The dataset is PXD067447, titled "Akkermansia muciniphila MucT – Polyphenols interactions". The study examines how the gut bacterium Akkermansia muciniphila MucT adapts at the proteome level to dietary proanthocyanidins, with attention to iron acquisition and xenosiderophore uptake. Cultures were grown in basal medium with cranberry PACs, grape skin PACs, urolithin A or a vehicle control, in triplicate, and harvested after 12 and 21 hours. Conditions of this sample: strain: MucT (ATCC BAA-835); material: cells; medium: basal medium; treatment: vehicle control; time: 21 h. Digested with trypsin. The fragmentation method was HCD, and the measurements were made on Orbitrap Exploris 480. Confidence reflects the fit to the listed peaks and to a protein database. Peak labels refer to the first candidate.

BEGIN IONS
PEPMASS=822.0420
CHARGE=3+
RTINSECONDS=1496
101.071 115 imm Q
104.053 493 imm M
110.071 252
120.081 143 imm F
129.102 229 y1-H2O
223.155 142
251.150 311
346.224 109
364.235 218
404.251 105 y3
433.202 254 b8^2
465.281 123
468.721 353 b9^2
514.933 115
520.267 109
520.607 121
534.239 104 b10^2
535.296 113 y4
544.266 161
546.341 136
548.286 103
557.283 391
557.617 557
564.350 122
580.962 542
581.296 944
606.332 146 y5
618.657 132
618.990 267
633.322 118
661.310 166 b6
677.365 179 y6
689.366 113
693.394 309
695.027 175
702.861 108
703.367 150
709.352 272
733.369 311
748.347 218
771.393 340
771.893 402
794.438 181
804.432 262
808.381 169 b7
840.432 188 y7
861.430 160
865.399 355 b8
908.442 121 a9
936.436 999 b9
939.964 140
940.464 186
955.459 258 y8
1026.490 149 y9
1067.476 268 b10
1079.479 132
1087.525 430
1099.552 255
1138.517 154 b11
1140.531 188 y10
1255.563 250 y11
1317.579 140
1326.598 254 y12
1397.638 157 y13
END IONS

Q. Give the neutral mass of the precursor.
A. 2463.104 Da, where the mass equals 3 times (m/z − 1.00728).

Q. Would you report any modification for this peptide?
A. No modification to report.

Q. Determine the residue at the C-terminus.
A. Lysine [K].

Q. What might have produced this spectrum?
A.
* RQSTMGFGAMAADNADYAAMKEK: 0.99

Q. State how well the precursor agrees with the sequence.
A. Theoretical m/z = 822.0400, thus error = +2.5 ppm.

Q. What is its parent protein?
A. ATPase AAA-2 domain protein (Amuc_0059, B2ULB6), residues 696 to 718.

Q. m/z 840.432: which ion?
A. m/z 840.432 is y7: the last 7 residues (YAAMKEK), charge 1+.